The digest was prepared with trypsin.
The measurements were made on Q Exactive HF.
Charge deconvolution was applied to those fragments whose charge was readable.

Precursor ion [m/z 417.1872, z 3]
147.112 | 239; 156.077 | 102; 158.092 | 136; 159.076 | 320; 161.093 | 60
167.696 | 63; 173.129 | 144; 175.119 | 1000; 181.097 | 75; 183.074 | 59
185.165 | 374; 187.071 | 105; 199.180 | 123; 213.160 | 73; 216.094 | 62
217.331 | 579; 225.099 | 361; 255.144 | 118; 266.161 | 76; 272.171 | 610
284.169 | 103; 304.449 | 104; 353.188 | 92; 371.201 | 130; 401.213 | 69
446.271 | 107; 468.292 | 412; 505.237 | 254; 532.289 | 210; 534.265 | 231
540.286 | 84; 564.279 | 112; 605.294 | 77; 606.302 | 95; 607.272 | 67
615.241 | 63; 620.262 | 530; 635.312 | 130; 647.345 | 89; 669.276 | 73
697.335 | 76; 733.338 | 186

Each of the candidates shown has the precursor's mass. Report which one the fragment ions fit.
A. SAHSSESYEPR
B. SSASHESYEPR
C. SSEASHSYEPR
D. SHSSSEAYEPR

It is D, SHSSSEAYEPR.

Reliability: 0.99
Fragment assignments:
175.119  y_1
272.171  y_2
225.099  b_2
158.092  y_1-NH3
635.312  y_5
255.144  y_2-NH3
564.279  y_4
401.213  y_3
615.241  b_6